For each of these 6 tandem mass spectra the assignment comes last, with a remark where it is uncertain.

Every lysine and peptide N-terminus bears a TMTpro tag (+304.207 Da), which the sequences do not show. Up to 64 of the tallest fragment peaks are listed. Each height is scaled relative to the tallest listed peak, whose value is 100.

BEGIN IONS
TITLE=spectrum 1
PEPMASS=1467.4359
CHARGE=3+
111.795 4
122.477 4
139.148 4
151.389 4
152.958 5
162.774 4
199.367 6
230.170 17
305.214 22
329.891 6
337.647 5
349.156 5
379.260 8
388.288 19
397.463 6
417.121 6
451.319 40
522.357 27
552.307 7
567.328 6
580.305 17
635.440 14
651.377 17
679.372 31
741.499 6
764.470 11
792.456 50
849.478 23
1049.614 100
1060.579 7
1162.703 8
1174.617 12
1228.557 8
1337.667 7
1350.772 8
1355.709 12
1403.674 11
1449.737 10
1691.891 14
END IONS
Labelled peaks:
451.319 → y1 +K
522.357 → y2 +A
635.440 → y3 +L
1049.614 → y7
1162.703 → y8 +I
1350.772 → y10 +ST
1691.891 → y13 +PED
580.305 → b2 +GW(+31.99)
679.372 → b3 +V
792.456 → b4 +L
849.478 → b5 +G
1060.579 → b7 +PN
1174.617 → b8 +N
1337.667 → b9 +Y
552.307 → a2
651.377 → a3
305.214 → tag ion
Peptide candidates:
1) GW(+31.99)VLGPNNYYSFASQQQKPEDSTIPSTELAK (0.90)
Molecular formula: C179[13C]21H306N42[15N]6O62 | Calculated monoisotopic mass: 4399.2794 Da | Intensity explained: 71% | Measured neutral mass: 4399.286 Da

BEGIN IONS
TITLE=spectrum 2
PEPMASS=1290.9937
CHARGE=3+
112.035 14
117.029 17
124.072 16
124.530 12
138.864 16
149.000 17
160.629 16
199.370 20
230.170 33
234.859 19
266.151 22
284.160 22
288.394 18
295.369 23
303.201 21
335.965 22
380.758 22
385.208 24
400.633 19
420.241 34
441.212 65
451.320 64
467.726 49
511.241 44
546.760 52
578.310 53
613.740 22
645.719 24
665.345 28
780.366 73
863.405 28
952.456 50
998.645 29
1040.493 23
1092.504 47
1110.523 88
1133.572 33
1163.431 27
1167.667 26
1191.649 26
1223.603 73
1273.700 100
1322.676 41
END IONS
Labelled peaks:
451.320 → y1 +K
998.645 → y3 +KD
420.241 → b1 +D
578.310 → b3 +SA
665.345 → b4 +S
780.366 → b5 +D
952.456 → b7 +TA
1110.523 → b9 +SA
1223.603 → b10 +I
1322.676 → b11 +V
863.405 → b6-H2O
1092.504 → b9-H2O
266.151 → internal VPS-H2O
284.160 → internal VPS
385.208 → internal PSVT
Peptide candidates:
1) DSASDTASAIVPSVTPSVDSDDESFSKDK via the M+1 peak (0.90)
Molecular formula: C146[13C]21H268N34[15N]6O63 | Calculated monoisotopic mass: 3868.9524 Da | Intensity explained: 46% | Measured neutral mass: 3869.959 Da (M+1 peak)

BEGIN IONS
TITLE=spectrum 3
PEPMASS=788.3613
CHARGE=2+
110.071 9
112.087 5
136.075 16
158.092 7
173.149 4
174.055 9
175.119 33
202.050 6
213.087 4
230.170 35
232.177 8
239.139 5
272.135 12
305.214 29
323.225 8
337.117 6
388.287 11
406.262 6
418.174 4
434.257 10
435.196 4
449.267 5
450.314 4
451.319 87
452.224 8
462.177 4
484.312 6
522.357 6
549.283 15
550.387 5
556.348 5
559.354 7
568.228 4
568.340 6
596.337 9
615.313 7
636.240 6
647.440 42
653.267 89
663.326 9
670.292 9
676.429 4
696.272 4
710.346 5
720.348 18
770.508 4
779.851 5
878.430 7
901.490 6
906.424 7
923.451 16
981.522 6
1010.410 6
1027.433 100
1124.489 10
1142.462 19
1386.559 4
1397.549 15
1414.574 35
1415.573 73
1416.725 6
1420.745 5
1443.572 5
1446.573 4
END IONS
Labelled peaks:
175.119 → y1 +R
452.224 → y3 +YN
670.292 → y4 +W(+31.99)
1027.433 → y8
1142.462 → y9 +D
434.257 → b1 +E
549.283 → b2 +D
663.326 → b4 +GG
720.348 → b5 +G
906.424 → b6 +W
1124.489 → b7 +W(+31.99)
158.092 → y1-NH3
272.135 → y2-NH3
435.196 → y3-NH3
653.267 → y4-NH3
1010.410 → y8-NH3
406.262 → a1
878.430 → a6
779.851 → precursor-NH3 2+
462.177 → internal GWW(+31.99)
112.087 → imm R-NH3
136.075 → imm Y
305.214 → tag ion
Peptide candidates:
1) EDGGGWW(+31.99)YNR (0.90)
Molecular formula: C64[13C]7H95N17[15N]2O22 | Calculated monoisotopic mass: 1574.7075 Da | Intensity explained: 46% | Measured neutral mass: 1574.708 Da

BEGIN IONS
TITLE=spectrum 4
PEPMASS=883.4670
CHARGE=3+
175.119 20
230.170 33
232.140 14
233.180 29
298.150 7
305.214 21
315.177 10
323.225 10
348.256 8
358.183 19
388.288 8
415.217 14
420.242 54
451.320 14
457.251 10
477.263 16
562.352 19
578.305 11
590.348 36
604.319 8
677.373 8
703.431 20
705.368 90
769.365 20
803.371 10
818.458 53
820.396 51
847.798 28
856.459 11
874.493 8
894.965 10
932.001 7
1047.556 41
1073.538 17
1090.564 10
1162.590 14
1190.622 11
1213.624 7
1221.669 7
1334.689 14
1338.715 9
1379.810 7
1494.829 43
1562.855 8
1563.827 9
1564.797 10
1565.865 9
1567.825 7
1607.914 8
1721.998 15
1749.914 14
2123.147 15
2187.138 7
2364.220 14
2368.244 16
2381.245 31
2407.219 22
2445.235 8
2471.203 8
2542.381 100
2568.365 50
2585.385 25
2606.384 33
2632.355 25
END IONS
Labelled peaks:
175.119 → y1 +R
232.140 → y2 +G
769.365 → y7
420.242 → b1 +D
477.263 → b2 +G
590.348 → b3 +I
703.431 → b4 +I
818.458 → b5 +D
1379.810 → b7 +KE
1494.829 → b8 +D
1607.914 → b9 +L
315.177 → y3-CH4SO
457.251 → y5-CH4SO
604.319 → y6-CH4SO
705.368 → y7-CH4SO
820.396 → y8-CH4SO
562.352 → a3
305.214 → tag ion
Peptide candidates:
1) DGIIDKEDLRDTFAAM(+15.99)GR via the M+1 peak (0.90)
Molecular formula: C101[13C]14H189N27[15N]4O37S | Calculated monoisotopic mass: 2646.3932 Da | Intensity explained: 39% | Measured neutral mass: 2647.379 Da (M+1 peak)

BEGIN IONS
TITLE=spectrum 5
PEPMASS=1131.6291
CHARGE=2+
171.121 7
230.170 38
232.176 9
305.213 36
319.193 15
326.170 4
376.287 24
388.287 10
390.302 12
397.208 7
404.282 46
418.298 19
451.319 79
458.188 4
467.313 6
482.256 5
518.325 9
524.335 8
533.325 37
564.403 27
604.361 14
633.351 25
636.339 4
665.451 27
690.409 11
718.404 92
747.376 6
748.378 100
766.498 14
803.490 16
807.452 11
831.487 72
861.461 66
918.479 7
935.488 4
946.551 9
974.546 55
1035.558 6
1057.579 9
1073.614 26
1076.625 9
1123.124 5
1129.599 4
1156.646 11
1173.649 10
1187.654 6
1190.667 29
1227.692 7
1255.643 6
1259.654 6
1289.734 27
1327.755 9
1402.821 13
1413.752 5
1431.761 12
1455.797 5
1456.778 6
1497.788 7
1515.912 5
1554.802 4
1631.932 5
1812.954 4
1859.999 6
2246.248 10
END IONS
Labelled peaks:
451.319 → y1 +K
807.452 → y5
1035.558 → y7 +VE
1431.761 → y11
418.298 → b1 +L
533.325 → b2 +D
604.361 → b3 +A
718.404 → b4 +N
831.487 → b5 +I
1057.579 → b7 +PE
1156.646 → b8 +V
1227.692 → b9 +A
1455.797 → b11 +VE
918.479 → y6-H2O
1187.654 → y9-H2O
1413.752 → y11-H2O
390.302 → a1
690.409 → a4
803.490 → a5
326.170 → internal PEV
397.208 → internal PEVA
305.213 → tag ion
Peptide candidates:
1) LDANIPEVAVEGP(+15.99)EGK (0.45)
2) something else (0.55)
Measured neutral mass: 2261.244 Da

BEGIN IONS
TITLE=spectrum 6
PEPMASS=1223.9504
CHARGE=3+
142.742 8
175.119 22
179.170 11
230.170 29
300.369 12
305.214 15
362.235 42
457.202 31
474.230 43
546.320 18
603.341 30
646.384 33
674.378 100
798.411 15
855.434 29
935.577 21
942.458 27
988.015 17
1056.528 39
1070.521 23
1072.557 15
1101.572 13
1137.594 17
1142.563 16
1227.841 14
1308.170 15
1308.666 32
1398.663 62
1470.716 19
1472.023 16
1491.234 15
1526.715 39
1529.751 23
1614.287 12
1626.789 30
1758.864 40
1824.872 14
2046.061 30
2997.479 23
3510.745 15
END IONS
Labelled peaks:
175.119 → y1 +R
474.230 → y4 +P(+15.99)GE
798.411 → y8
855.434 → y9 +G
942.458 → y10 +S
1070.521 → y12 +GA
1398.663 → y16
1526.715 → y18 +GA
1824.872 → y22
362.235 → b1 +G
546.320 → b3 +PS
603.341 → b4 +G
674.378 → b5 +A
1056.528 → b9
1072.557 → b18 2+
457.202 → y4-NH3
646.384 → a5
305.214 → tag ion
Peptide candidates:
1) GPSGAP(+15.99)GPDGNKGEAGAVGAP(+15.99)GSAGASGPGGLP(+15.99)GER (0.35)
2) something else (0.65)
Measured neutral mass: 3668.829 Da

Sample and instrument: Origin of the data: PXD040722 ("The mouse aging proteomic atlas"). Organism of origin: Mus musculus. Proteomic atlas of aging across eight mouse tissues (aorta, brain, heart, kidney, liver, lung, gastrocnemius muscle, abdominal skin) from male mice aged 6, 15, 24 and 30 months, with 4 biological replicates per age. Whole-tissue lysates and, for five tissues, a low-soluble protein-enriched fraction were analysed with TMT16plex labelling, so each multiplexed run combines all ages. Proteins were proteolysed with trypsin. Tandem mass spectra were obtained on Orbitrap Fusion Lumos.